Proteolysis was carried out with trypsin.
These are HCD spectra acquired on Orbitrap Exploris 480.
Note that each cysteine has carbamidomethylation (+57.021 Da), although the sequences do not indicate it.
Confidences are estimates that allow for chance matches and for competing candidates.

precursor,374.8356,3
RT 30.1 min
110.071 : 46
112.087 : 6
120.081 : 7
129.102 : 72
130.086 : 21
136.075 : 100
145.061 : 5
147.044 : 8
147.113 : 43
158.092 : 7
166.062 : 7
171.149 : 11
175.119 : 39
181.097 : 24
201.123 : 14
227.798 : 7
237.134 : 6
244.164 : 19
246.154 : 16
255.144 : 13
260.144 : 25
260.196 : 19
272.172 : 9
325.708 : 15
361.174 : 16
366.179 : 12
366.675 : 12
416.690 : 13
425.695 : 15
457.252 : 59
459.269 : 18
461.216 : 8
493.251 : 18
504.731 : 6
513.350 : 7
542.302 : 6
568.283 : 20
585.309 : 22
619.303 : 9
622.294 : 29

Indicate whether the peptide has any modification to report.
Negative.

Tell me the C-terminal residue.
Residue: arginine (R).

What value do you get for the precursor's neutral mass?
A neutral mass of 1121.485 Da follows from (m/z − 1.00728) × 3.

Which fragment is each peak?
175.119 y1 +R, 260.144 y4 2+ +GMR, 361.174 y6 2+ +SD, 425.695 y7 2+ +E, 461.216 y8 2+ +A, 504.731 y9 2+ +S, 158.092 y1-NH3, 416.690 y7-H2O 2+, 112.087 immonium R-NH3

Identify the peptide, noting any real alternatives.
NSAESDGMRR - 0.99

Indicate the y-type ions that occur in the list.
y1, y4, y6, y7, y8 and y9.

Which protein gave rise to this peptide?
Xaa-Pro aminopeptidase 1 (Xpnpep1, Q6P1B1), residues 323 to 332.

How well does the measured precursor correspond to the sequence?
Theoretical m/z = 374.8367, thus error = -3.0 ppm.